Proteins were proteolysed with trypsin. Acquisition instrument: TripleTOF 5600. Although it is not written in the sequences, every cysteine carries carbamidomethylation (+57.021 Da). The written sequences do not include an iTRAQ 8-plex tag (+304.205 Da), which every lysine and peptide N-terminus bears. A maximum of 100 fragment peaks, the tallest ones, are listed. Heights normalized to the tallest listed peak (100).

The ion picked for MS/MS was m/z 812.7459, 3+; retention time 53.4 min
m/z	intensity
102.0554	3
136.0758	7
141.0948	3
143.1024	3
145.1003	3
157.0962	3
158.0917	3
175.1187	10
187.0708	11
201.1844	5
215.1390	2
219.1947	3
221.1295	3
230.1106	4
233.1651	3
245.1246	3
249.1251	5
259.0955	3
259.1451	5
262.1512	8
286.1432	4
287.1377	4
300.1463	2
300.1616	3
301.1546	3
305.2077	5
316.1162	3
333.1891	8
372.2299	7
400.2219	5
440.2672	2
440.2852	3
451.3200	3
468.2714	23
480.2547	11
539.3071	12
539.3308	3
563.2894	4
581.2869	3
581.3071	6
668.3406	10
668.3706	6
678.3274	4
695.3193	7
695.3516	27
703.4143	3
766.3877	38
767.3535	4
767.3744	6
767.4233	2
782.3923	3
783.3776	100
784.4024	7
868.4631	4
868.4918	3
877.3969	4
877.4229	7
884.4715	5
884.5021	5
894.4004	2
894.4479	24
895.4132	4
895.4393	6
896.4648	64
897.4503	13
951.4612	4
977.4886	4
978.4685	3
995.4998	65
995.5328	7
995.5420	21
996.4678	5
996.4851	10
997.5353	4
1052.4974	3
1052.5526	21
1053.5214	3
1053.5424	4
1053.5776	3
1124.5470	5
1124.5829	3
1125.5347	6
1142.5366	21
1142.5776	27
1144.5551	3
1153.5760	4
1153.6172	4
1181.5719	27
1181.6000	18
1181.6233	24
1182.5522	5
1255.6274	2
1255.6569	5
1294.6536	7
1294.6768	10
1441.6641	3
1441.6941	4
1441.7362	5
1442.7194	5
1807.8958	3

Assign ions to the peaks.
y1 175.1187
y2 262.1512
y3 333.1891
y4 480.2547
y5 581.3071
y6 695.3516
y7 766.3877
y8 894.4479
y9 995.4998
y10 1142.5776
y11 1255.6569
y13 1441.6941
b1 468.2714
b2 539.3071
b4 783.3776
b5 896.4648
b6 995.5328
b7 1052.5526
b8 1181.6000
b9 1294.6768
b10 1441.7362
y1-NH3 158.0917
y2-NH3 245.1246
y5-H2O 563.2894
y6-NH3 678.3274
y8-NH3 877.4229
y9-H2O 977.4886
y9-NH3 978.4685
y10-H2O 1124.5470
y10-NH3 1125.5347
a1 440.2852
internal VG 157.0962
internal GE 187.0708
internal FT-CO 221.1295
internal FT 249.1251
internal AED 316.1162
imm E 102.0554
imm Y 136.0758

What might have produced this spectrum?
1. YAEDIVGELFTQANTFASR (confidence 99%)

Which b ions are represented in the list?
b1, b2, b4, b5, b6, b7, b8, b9 and b10.

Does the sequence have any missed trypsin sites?
No.

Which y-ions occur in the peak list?
y1, y2, y3, y4, y5, y6, y7, y8, y9, y10, y11 and y13.

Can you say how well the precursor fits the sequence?
Compared with the calculated m/z (812.7498), the error amounts to -4.8 ppm.